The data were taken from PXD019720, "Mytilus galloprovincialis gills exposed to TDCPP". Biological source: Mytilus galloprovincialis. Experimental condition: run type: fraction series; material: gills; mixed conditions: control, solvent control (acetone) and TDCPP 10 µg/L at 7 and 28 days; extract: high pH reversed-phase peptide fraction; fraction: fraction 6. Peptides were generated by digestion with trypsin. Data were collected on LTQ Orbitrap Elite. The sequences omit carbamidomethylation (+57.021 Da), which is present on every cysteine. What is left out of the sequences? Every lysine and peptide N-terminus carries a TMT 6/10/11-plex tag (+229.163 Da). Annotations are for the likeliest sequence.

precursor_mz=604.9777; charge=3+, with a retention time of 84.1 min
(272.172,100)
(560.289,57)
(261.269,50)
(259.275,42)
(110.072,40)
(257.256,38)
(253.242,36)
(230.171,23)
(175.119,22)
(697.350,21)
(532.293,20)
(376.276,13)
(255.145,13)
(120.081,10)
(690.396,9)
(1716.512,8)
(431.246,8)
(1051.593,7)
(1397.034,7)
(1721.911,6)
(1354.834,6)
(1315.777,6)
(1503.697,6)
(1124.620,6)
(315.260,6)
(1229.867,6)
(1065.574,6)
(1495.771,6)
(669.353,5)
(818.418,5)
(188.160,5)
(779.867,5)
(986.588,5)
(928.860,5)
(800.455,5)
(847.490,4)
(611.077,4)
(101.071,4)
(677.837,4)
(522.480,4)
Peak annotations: y1+ +R = 175.119, y2+ +P = 272.172, y7+ = 818.418, b2+ +SN = 431.246, b3+ +E = 560.289, b4+ +H = 697.350, y2-NH3+ = 255.145, a3+ = 532.293, a4+ = 669.353, immonium Q = 101.071, immonium H = 110.072, immonium F = 120.081, tag ion = 230.171
ID: SNEHQGIGFLNDPR
Confidence: probable, 90%
Alternatives: -
Elemental formula: C75[13C]4H122N23[15N]O25 | Calculated monoisotopic mass: 1811.9117 Da | Mass error: -0.3 ppm | Explained intensity: 52% | Cleavages seen: 6 of 13 | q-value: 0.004 | Protein match: Regulator of nonsense transcripts 1 (MGAL_10B032222, A0A8B6E947) | Position in protein: 422-435 | Species: Mytilus galloprovincialis | Observed mass: 1811.911 Da | Order taken from the database: S1-N2, Q5-I7, G8-D12